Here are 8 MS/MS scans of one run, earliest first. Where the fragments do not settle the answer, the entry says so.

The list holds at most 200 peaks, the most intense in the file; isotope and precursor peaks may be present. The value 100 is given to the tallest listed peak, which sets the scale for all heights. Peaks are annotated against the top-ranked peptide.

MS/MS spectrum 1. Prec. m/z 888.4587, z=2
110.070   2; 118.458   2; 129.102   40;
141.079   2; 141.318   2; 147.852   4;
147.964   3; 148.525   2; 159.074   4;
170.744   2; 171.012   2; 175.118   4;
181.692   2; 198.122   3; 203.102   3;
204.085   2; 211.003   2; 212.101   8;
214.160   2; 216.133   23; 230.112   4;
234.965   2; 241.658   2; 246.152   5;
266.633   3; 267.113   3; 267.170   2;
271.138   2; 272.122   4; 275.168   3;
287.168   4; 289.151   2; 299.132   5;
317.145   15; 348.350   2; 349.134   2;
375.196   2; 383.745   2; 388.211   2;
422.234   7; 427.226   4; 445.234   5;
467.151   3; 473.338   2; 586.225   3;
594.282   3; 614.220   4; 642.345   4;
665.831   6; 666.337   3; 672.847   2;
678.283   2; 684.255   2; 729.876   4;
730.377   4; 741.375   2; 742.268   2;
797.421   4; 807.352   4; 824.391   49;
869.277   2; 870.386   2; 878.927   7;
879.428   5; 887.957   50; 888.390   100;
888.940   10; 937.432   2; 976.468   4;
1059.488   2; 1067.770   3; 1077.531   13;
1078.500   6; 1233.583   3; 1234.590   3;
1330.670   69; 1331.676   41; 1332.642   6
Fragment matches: 1330.67 (y13) | 1331.68 (y13 iso1) | 317.15 (b4) | 1077.53 (y10) | 212.10 (b3-18) | 878.93 (precursor-18^2) | 665.83 (y13^2) | 299.13 (b4-18) | 246.15 (y2) | 879.43 (precursor-18^2 iso1) | 445.23 (b5) | 287.17 (ASK internal) | 427.23 (b5-18) | 730.38 (y14^2 iso1) | 159.07 (b2) | 729.88 (y14^2) | 976.47 (y9) | 230.11 (b3) | 175.12 (y1) | 642.35 (y6) | 1233.58 (y12) | 1234.59 (y12 iso1) | 666.34 (y13^2 iso1) | 1059.49 (y10-18) | 388.21 (TASK internal) | 375.20 (y3)
Potential peptides:
1. GTASKPGVTGYNPAVEAR as its M+1 isotope - confident
Elemental formula: C76H123N23O26 | Calculated mass: 1773.9010 Da

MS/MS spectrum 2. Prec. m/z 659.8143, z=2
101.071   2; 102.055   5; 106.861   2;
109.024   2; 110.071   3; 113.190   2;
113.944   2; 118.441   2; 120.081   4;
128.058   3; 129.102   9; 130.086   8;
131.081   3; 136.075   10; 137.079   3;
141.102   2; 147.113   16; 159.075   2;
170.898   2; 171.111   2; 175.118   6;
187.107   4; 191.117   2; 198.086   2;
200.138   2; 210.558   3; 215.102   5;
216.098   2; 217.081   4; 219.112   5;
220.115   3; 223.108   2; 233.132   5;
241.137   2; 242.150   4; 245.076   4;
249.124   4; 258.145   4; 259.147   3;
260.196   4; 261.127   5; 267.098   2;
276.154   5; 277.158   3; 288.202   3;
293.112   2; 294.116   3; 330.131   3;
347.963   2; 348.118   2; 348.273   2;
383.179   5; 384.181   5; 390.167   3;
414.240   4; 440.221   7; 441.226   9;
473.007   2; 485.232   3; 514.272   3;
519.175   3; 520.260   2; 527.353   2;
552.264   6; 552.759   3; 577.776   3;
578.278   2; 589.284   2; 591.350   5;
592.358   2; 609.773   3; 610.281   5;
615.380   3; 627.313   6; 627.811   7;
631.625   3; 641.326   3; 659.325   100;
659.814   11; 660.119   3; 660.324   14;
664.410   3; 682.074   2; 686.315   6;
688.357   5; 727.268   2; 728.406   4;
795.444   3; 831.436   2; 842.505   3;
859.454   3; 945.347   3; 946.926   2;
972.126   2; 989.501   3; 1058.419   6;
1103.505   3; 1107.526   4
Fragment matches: 147.11 (y1) | 129.10 (y1-18) | 130.09 (y1-17) | 627.81 (precursor-64^2 iso1) | 552.26 (y9^2) | 627.31 (precursor-64^2) | 1058.42 (b9) | 215.10 (b2) | 591.35 (y5) | 102.06 (E immonium) | 260.20 (y2) | 187.11 (a2) | 728.41 (y6) | 1103.51 (y9) | 330.13 (b3) | 859.45 (y7) | 609.77 (y10^2) | 577.78 (y10-64^2) | 110.07 (H immonium) | 945.35 (b8) | 664.41 (y6-64) | 520.26 (y9-64^2) | 592.36 (y5 iso1) | 527.35 (y5-64) | 578.28 (y10-64^2 iso1) | 727.27 (b6)
Potential peptides:
1. VDDEMHAM[Oxidation]LIK as its M+1 isotope - confident
Elemental formula: C55H92N14O19S2 | Calculated mass: 1316.6105 Da

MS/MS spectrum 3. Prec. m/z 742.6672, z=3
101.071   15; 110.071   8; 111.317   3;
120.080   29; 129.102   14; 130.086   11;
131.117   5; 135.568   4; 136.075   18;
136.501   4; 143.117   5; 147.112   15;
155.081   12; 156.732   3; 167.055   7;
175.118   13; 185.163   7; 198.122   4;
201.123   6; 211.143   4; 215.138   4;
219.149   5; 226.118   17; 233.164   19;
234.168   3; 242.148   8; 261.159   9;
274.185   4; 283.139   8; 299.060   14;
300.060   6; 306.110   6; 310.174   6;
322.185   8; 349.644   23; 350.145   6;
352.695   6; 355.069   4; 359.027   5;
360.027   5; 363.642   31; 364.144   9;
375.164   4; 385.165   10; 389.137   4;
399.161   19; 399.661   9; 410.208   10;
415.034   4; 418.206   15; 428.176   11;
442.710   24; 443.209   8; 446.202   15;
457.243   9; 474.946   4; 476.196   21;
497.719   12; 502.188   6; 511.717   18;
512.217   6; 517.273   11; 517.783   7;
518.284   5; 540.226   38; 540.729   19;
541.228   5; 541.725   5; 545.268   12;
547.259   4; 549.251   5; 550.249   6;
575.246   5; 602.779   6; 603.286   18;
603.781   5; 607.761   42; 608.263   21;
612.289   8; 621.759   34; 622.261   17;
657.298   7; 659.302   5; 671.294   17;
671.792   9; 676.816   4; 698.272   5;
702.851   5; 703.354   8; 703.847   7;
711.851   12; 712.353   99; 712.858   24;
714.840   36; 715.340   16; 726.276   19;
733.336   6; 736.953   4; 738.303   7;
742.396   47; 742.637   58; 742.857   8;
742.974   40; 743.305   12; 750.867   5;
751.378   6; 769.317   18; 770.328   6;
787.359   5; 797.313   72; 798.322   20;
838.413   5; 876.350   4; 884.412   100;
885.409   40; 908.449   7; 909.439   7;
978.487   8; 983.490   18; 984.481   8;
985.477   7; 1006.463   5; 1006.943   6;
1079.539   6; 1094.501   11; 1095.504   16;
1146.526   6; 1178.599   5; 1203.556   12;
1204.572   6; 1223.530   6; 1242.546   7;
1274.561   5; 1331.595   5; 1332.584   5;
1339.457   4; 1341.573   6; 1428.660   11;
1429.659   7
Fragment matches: 884.41 (y7) | 797.31 (b7) | 885.41 (y7 iso1) | 540.23 (b11^2) | 714.84 (y13^2) | 621.76 (b12^2) | 363.64 (b6^2) | 120.08 (F immonium) | 442.71 (y7^2) | 476.20 (b9^2) | 798.32 (b7 iso1) | 399.16 (b7^2) | 540.73 (b11^2 iso1) | 726.28 (b6) | 983.49 (y8) | 511.72 (b10^2) | 136.08 (Y immonium) | 769.32 (a7) | 226.12 (PQ internal) | 622.26 (b12^2 iso1) | 671.29 (b13^2) | 715.34 (y13^2 iso1) | 147.11 (y1) | 101.07 (Q immonium) | 446.20 (PGAGY internal) | 129.10 (y1-18) | 545.27 (PGAGYV internal) | 155.08 (PG internal) | 1203.56 (y10) | 1428.66 (y13) | 428.18 (PQSD internal) | 130.09 (y1-17) | 671.79 (b13^2 iso1) | 364.14 (b6^2 iso1) | 399.66 (b7^2 iso1) | 457.24 (y3) | 283.14 (PGAG internal) | 110.07 (H immonium) | 443.21 (y7^2 iso1) | 738.30 (PQSDFY internal) | 1429.66 (y13 iso1) | 512.22 (b10^2 iso1) | 502.19 (b4) | 1341.57 (b13) | 310.17 (y2) | 575.25 (PQSDF internal) | 659.30 (y5) | 541.23 (b11^2 iso2) | 541.73 (b11^2 iso3) | 787.36 (y6) | 876.35 (b8-18) | 198.12 (PQ-28 internal)
Potential peptides:
1. DDRDSHAPGAGYVPQSDFYK as its M+1 isotope - confident
Elemental formula: C97H137N27O34 | Calculated mass: 2223.9821 Da

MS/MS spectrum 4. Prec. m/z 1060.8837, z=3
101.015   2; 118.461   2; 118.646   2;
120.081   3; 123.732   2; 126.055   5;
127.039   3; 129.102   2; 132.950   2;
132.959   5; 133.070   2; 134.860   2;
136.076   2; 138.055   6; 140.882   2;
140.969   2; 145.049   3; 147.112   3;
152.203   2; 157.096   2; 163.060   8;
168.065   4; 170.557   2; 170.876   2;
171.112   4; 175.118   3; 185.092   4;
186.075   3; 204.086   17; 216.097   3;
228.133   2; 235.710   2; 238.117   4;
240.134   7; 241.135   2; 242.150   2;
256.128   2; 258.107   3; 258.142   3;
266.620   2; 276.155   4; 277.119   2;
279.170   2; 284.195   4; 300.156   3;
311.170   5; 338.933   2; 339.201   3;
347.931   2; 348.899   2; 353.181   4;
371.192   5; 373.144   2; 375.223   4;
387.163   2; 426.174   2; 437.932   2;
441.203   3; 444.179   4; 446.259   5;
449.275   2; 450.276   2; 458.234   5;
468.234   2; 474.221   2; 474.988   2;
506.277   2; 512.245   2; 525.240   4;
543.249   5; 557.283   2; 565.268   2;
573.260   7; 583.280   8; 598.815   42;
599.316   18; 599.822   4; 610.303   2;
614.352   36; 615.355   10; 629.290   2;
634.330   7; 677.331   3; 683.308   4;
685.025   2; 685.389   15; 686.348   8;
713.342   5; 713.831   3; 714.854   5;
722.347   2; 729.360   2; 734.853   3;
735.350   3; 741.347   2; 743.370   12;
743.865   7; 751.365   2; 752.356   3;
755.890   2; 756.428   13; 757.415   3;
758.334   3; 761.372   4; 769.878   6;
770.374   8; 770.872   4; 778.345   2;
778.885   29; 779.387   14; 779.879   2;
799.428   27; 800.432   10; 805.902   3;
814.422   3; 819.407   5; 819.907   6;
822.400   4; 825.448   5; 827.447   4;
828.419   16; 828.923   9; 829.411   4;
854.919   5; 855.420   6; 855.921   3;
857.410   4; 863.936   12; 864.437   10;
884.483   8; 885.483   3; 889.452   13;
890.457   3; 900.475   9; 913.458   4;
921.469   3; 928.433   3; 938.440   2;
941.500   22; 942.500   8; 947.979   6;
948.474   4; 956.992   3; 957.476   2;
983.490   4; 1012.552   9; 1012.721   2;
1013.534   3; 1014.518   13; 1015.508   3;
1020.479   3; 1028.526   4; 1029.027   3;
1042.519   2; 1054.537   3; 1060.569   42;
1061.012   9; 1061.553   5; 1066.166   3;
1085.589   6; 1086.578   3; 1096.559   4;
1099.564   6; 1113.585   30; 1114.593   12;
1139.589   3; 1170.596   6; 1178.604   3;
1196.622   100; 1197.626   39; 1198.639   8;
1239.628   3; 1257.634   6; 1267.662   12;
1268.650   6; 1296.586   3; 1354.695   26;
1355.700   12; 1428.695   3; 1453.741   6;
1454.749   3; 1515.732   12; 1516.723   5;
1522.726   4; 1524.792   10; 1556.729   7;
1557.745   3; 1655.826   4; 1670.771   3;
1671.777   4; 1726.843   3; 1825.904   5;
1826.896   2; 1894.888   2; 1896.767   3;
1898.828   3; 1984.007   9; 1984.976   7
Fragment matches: 1196.62 (y14) | 598.82 (y14^2) | 1197.63 (y14 iso1) | 614.35 (y6) | 1113.59 (b10) | 778.89 (b17^2) | 799.43 (b7) | 1354.70 (y16) | 941.50 (y11) | 599.32 (y14^2 iso1) | 828.42 (b18^2) | 685.39 (y7) | 779.39 (b17^2 iso1) | 1014.52 (b9) | 756.43 (y8) | 1267.66 (y15) | 863.94 (b19^2) | 1355.70 (y16 iso1) | 743.37 (b16^2) | 1114.59 (b10 iso1) | 800.43 (b7 iso1) | 864.44 (b19^2 iso1) | 615.36 (y6 iso1) | 1524.79 (y18) | 1984.01 (b22) | 1012.55 (y12) | 900.48 (b8) | 828.92 (b18^2 iso1) | 1198.64 (y14 iso2) | 770.37 (b17-17^2) | 884.48 (y10) | 686.35 (b6) | 942.50 (y11 iso1) | 573.26 (b5) | 240.13 (AAP internal) | 634.33 (y15^2) | 819.91 (b18-17^2) | 855.42 (b19-17^2) | 769.88 (b17-18^2) | 1170.60 (b11) | 1453.74 (y17) | 947.98 (b21-18^2) | 1257.63 (b12) | 1085.59 (a10) | 1099.56 (y13) | 854.92 (b19-18^2) | 371.19 (AAVE internal) | 458.23 (b4) | 446.26 (y4) | 311.17 (AAAP internal) | 1825.90 (b20) | 714.85 (b15^2) | 819.41 (b18-18^2) | 276.16 (y2) | 827.45 (y9) | 1096.56 (b10-17) | 913.46 (b20^2) | 599.82 (y14^2 iso2) | 770.87 (b17-17^2 iso1) | 171.11 (AV internal) | 1655.83 (b18) | 375.22 (y3) | 238.12 (SAP-18 internal) | 948.47 (b21-18^2 iso1) | 983.49 (b22-18^2) | 185.09 (PS internal) | 147.11 (y1) | 441.20 (b4-17) | 734.85 (b16-17^2) | 1454.75 (y17 iso1) | 1726.84 (b19) | 735.35 (b16-17^2 iso1) | 956.99 (b21^2) | 258.14 (y2-18) | 855.92 (b19-17^2 iso1) | 1054.54 (precursor-18^3) | 1428.70 (b15) | 885.48 (y10 iso1) | 339.20 (PAAV internal) | 1178.60 (y14-18) | 1239.63 (b12-18) | 300.16 (AVE internal) | 1139.59 (b26-18^2) | 216.10 (TN internal) | 677.33 (b14-18^2) | 129.10 (y1-18) | 1826.90 (b20 iso1) | 228.13 (GAV internal) | 256.13 (SAP internal) | 242.15 (AVA internal) | 157.10 (VG internal) | 241.14 (AAP internal iso1)
Potential peptides:
1. RSVDDLITNVGSGGGGAVAVSAPSAGGAAAPAAVEK as its M+1 isotope - confident
Elemental formula: C133H223N41O49 | Calculated mass: 3178.6218 Da

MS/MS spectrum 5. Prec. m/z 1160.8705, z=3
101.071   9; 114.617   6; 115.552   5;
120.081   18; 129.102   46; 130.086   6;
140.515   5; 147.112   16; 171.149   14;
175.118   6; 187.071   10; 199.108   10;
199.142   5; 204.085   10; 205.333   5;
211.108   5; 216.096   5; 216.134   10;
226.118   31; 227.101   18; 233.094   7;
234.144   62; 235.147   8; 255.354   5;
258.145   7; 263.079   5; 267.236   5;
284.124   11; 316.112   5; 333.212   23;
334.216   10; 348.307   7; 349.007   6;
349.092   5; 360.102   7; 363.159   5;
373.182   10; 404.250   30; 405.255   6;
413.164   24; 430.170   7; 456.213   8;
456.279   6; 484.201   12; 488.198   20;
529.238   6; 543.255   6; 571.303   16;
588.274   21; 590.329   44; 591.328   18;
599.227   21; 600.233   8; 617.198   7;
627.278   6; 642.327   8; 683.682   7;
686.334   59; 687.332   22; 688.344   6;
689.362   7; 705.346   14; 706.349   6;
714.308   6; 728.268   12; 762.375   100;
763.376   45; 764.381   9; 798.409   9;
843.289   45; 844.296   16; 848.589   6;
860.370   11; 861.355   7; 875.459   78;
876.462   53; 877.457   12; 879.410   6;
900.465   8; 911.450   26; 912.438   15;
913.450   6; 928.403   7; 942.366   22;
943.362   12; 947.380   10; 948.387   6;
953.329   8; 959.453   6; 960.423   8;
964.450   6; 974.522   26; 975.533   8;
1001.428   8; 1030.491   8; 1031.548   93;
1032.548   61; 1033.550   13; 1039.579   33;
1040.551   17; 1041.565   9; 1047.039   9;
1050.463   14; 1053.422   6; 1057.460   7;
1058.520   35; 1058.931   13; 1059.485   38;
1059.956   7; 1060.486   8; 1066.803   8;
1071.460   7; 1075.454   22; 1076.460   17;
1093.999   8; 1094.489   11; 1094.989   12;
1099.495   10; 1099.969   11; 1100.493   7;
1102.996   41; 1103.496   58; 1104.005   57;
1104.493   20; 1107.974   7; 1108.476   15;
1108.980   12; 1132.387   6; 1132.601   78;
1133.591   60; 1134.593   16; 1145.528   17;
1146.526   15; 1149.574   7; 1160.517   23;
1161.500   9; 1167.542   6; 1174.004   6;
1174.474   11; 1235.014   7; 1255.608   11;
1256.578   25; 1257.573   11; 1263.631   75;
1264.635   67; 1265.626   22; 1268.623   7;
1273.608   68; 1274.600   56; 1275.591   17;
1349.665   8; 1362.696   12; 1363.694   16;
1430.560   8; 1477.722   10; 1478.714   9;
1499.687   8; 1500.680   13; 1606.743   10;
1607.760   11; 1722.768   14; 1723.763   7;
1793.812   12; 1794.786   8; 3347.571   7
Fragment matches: 762.38 (y7) | 1031.55 (y10) | 875.46 (y8) | 1132.60 (y11) | 1263.63 (y12) | 1264.64 (y12 iso1) | 234.14 (y2) | 1032.55 (y10 iso1) | 686.33 (b6) | 1103.50 (y21^2 iso1) | 1104.01 (y21^2 iso2) | 876.46 (y8 iso1) | 129.10 (y1-18) | 763.38 (y7 iso1) | 590.33 (y5) | 1103.00 (y21^2) | 1058.52 (b9) | 226.12 (PQ internal) | 404.25 (y4) | 911.45 (b8) | 974.52 (y9) | 1256.58 (b11-18) | 413.16 (Q[Deamidated]PEG internal) | 333.21 (y3) | 687.33 (b6 iso1) | 599.23 (PEGEAD internal) | 488.20 (KEDD internal) | 120.08 (F immonium) | 227.10 (Q[Deamidated]P internal) | 591.33 (y5 iso1) | 1145.53 (b10) | 147.11 (y1) | 571.30 (b5) | 1363.69 (y13 iso1) | 1146.53 (b10 iso1) | 1108.48 (b20^2) | 705.35 (y6) | 171.15 (a2) | 1033.55 (y10 iso2) | 1058.93 (b19^2) | 1500.68 (b13) | 1094.99 (y21-17^2 iso1) | 1108.98 (b20^2 iso1) | 1362.70 (y13) | 877.46 (y8 iso2) | 484.20 (PEGEA internal) | 1094.49 (y21-17^2) | 284.12 (PEG internal) | 1257.57 (b11-18 iso1) | 1099.97 (b20-17^2) | 1477.72 (y14) | 187.07 (EG internal) | 373.18 (y7-17^2) | 1099.50 (b20-18^2) | 1606.74 (y15) | 216.13 (y2-18) | 199.11 (Q[Deamidated]P-28 internal) | 334.22 (y3 iso1) | 1478.71 (y14 iso1) | 101.07 (Q immonium) | 764.38 (y7 iso2) | 235.15 (y2 iso1) | 975.53 (y9 iso1) | 600.23 (PEGEAD internal iso1) | 1094.00 (y21-18^2) | 1001.43 (b18^2) | 430.17 (GDWA internal) | 928.40 (b17-17^2) | 233.09 (MT internal) | 360.10 (EDD internal) | 258.15 (KE internal) | 1167.54 (y22^2) | 456.28 (b4) | 1174.00 (b21^2) | 879.41 (b16^2) | 405.26 (y4 iso1) | 706.35 (y6 iso1) | 130.09 (y1-17) | 316.11 (EGE internal) | 199.14 (b2)
Potential peptides:
1. VVKEDDPQFSQ[Deamidated]PEGEADEDVMTGVLGDWAVSK as its M+2 isotope - tentative
2. VVKEDDPQFSQPEGEADEDVMTGVLGDWAVSK as its M+3 isotope - tentative
The extra dalton could be deamidation or an isotope peak.

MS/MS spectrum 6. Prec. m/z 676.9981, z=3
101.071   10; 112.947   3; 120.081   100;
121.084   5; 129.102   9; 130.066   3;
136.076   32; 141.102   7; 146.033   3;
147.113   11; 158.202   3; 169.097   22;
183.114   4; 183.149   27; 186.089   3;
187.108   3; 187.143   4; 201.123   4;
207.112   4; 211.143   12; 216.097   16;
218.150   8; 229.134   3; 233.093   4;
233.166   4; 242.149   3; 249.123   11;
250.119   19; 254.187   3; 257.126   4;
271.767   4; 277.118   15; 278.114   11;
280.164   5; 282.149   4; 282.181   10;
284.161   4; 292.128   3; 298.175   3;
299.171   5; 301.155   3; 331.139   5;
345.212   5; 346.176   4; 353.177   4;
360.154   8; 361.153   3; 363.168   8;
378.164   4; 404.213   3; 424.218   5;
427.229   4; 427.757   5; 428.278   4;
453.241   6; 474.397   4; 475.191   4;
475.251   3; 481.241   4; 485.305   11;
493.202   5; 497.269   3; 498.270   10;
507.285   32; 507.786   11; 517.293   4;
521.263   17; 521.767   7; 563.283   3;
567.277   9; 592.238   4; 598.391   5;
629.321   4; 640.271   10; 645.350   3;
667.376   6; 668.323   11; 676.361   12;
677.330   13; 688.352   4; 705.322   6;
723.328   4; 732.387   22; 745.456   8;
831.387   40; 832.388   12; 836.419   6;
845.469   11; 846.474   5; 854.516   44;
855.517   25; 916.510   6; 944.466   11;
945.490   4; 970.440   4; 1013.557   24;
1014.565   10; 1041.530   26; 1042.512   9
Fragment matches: 120.08 (F immonium) | 831.39 (y6) | 136.08 (Y immonium) | 1041.53 (y8) | 250.12 (a2) | 521.26 (y8^2) | 832.39 (y6 iso1) | 944.47 (y7) | 668.32 (y5) | 147.11 (y1) | 278.11 (b2) | 101.07 (Q immonium) | 640.27 (b5) | 129.10 (y1-18) | 567.28 (y4) | 363.17 (SQF internal) | 521.77 (y8^2 iso1) | 121.08 (F immonium iso1) | 493.20 (b4) | 970.44 (b8-17) | 475.19 (b4-18) | 475.25 (PIYT internal) | 404.21 (y3) | 130.07 (y2-17^2)
Potential peptides:
1. NYSQFISFPIYTYQEK as its M+1 isotope - confident
Elemental formula: C97H134N20O28 | Calculated mass: 2026.9676 Da

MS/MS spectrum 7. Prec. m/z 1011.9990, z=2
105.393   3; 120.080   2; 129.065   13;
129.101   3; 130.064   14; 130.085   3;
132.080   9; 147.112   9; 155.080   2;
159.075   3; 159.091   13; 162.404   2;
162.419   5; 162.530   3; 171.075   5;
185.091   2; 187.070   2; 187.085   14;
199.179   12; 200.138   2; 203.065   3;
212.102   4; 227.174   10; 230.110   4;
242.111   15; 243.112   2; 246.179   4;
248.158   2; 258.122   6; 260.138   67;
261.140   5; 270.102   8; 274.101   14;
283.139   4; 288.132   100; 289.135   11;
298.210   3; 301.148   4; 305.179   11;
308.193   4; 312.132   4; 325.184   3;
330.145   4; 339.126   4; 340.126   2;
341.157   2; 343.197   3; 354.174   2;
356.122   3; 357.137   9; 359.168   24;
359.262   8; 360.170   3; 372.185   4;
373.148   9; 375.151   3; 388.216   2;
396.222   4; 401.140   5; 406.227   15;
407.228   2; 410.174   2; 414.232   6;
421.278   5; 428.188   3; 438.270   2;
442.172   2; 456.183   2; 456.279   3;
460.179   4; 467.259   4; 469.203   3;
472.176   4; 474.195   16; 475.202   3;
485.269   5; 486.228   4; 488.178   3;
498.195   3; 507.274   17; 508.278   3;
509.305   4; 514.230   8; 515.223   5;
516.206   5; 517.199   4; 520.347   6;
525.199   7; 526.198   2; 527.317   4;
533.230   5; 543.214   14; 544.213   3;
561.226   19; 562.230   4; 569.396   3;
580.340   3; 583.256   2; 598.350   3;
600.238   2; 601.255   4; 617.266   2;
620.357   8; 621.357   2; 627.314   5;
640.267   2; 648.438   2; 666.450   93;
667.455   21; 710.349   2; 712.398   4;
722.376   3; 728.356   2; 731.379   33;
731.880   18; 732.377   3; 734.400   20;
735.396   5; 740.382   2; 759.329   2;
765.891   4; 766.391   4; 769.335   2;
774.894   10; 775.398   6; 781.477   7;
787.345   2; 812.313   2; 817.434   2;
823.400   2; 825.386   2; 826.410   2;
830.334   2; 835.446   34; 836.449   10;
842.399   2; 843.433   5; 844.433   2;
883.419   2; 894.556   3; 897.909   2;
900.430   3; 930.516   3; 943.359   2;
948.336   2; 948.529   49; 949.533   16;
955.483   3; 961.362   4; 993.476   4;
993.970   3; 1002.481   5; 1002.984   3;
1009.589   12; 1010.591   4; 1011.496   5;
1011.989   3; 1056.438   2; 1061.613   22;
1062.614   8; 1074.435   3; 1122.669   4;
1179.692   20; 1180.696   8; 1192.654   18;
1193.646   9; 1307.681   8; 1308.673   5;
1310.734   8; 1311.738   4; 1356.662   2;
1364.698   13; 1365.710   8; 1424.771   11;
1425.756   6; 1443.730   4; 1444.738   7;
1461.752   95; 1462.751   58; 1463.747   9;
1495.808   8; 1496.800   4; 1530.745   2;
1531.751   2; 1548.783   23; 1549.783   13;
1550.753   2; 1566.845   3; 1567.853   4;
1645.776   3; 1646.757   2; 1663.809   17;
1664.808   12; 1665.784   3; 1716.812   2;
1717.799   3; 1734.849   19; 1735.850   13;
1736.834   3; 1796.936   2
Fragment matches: 288.13 (b2) | 1461.75 (y14) | 260.14 (a2) | 1462.75 (y14 iso1) | 948.53 (y9) | 835.45 (y8) | 731.38 (y14^2) | 359.17 (b3) | 1548.78 (y15) | 1061.61 (y10) | 734.40 (y7) | 561.23 (b5) | 1734.85 (y17) | 1192.65 (y11) | 731.88 (y14^2 iso1) | 507.27 (y5) | 1663.81 (y16) | 949.53 (y9 iso1) | 474.20 (b4) | 242.11 (SPG internal) | 406.23 (y4) | 274.10 (ADS internal) | 543.21 (b5-18) | 1735.85 (y17 iso1) | 159.09 (W immonium) | 1364.70 (y13) | 1549.78 (y15 iso1) | 1664.81 (y16 iso1) | 199.18 (IL-28 internal) | 289.14 (b2 iso1) | 305.18 (y3) | 836.45 (y8 iso1) | 227.17 (IL internal) | 774.89 (y15^2) | 1463.75 (y14 iso2) | 373.15 (WAD internal) | 147.11 (y1) | 357.14 (DSPG internal) | 1365.71 (y13 iso1) | 1062.61 (y10 iso1) | 514.23 (PGDMI internal) | 1307.68 (y12) | 620.36 (y6) | 1444.74 (y14-17) | 775.40 (y15^2 iso1) | 258.12 (WA internal) | 1011.50 (precursor^2) | 533.23 (a5) | 261.14 (a2 iso1) | 1308.67 (y12 iso1) | 627.31 (PGDMIL internal) | 1002.48 (precursor-18^2) | 735.40 (y7 iso1) | 766.39 (y15-18^2 iso1) | 765.89 (y15-18^2) | 1443.73 (y14-18) | 961.36 (b9) | 562.23 (b5 iso1) | 460.18 (WADS internal) | 475.20 (b4 iso1) | 544.21 (b5-18 iso1) | 130.09 (y1-17) | 1002.98 (precursor-18^2 iso1) | 129.10 (y1-18) | 360.17 (b3 iso1) | 732.38 (y14^2 iso2) | 508.28 (y5 iso1) | 1011.99 (precursor^2 iso1) | 722.38 (y14-18^2) | 930.52 (y9-18) | 1717.80 (b16) | 203.07 (DS internal) | 159.08 (TG internal) | 456.18 (b4-18) | 943.36 (b9-18) | 243.11 (SPG internal iso1) | 185.09 (SP internal) | 187.07 (AD internal) | 341.16 (b3-18) | 812.31 (b8-18) | 621.36 (y6 iso1) | 248.16 (y2) | 640.27 (b6-18) | 823.40 (y16-18^2) | 407.23 (y4 iso1) | 388.22 (y4-18) | 155.08 (PG internal) | 817.43 (y8-18) | 1056.44 (b10-18)
Potential peptides:
1. TWADSPGDMILTNLTTGTK as its M+1 isotope - confident
Elemental formula: C87H140N22O31S | Calculated mass: 2020.9776 Da

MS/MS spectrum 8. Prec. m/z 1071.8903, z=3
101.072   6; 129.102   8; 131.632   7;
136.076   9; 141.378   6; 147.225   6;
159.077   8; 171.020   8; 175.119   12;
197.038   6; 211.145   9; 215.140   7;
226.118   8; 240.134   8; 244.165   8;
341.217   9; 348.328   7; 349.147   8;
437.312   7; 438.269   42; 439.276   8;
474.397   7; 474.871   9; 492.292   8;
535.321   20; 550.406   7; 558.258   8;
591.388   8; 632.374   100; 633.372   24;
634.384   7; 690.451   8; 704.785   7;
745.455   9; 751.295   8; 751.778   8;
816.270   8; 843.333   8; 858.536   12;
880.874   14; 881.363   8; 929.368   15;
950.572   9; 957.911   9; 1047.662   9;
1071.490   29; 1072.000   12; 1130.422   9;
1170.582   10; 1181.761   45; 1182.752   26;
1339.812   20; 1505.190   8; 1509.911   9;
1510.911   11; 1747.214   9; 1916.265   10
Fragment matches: 632.37 (y6) | 1181.76 (y11) | 438.27 (y4) | 633.37 (y6 iso1) | 535.32 (y5) | 1339.81 (y13) | 929.37 (b8) | 880.87 (b17^2) | 858.54 (y8) | 1510.91 (y15 iso1) | 745.46 (y7) | 341.22 (y3) | 1130.42 (b10) | 211.15 (PL internal) | 1509.91 (y15) | 816.27 (b7) | 244.17 (y2) | 751.78 (b14-17^2) | 751.30 (b14-18^2) | 129.10 (y1-18) | 439.28 (y4 iso1) | 591.39 (y11^2) | 159.08 (GT internal) | 437.31 (PLLL internal) | 101.07 (Q immonium)
Potential peptides:
1. SDM[Oxidation]HDDVLNSSSSQIAGLGTPLLLLPPPPPK as its M+1 isotope - fairly confident
2. SDMH[Oxidation]DDVLNSSSSQIAGLGTPLLLLPPPPPK as its M+1 isotope - doubtful
The fragments leave the site open.
Elemental formula: C141H230N36O47S | Calculated mass: 3211.6435 Da

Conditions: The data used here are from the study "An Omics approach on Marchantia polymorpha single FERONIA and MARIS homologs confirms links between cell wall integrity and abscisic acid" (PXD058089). The sample was taken from Marchantia polymorpha. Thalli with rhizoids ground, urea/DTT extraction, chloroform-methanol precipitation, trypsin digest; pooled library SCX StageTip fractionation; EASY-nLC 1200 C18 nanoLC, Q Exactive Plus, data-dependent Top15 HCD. Experimental condition: run type: fraction series; material: thallus with rhizoids; pooled conditions: Tak-1, Tak-2, Mpfer-1, Mpmri-1; extract: strong cation exchange fractionation; fraction: SCX fraction 6. The proteins were cleaved with trypsin. Recorded with HCD fragmentation (instrument: Q Exactive Plus).